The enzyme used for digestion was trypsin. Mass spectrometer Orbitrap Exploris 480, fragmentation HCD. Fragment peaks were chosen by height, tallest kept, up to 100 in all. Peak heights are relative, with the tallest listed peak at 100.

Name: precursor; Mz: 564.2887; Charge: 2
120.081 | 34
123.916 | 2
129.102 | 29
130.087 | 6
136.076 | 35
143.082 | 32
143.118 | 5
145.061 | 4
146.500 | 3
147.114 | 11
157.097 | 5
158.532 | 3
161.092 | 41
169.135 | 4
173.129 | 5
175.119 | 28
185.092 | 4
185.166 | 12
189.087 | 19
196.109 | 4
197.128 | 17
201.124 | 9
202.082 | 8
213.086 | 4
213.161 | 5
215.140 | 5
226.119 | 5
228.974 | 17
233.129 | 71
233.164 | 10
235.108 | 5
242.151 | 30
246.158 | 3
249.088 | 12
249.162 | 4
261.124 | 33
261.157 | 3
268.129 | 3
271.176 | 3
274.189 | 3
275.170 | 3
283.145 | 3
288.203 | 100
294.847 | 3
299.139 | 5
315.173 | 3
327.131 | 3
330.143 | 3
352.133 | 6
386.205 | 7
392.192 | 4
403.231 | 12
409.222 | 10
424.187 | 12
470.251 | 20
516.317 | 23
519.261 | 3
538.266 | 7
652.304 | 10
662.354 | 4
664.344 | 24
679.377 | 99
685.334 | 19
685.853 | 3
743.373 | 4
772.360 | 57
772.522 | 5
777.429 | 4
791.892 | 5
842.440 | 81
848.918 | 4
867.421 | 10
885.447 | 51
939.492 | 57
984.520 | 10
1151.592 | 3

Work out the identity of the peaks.
y2 = 288.203, y5 = 679.377, y6 = 842.440, internal PY-CO = 233.129, y7 = 939.492, a2 = 161.092, immonium Y = 136.076, internal PY = 261.124, y1 = 175.119, y4 = 516.317, y7(2+) = 470.251, b2 = 189.087, internal PYY = 424.187, y3 = 403.231, y3-NH3 = 386.205, internal SP-CO = 157.097, internal YY-CO = 299.139, internal SP = 185.092, y5-NH3 = 662.354, y2-NH3 = 271.176, internal YY = 327.131, b3-H2O = 268.129

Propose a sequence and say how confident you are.
TSPYYIDLR [high, 99%]

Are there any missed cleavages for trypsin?
No, none.

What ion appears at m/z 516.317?
m/z 516.317 is due to y4, that is, the last 4 residues (IDLR), charge 1+.

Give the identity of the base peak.
m/z: 288.203 | Ion: y2 | Description: the last 2 residues (LR), charge 1+

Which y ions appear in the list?
y1, y2, y3, y4, y5, y6 and y7.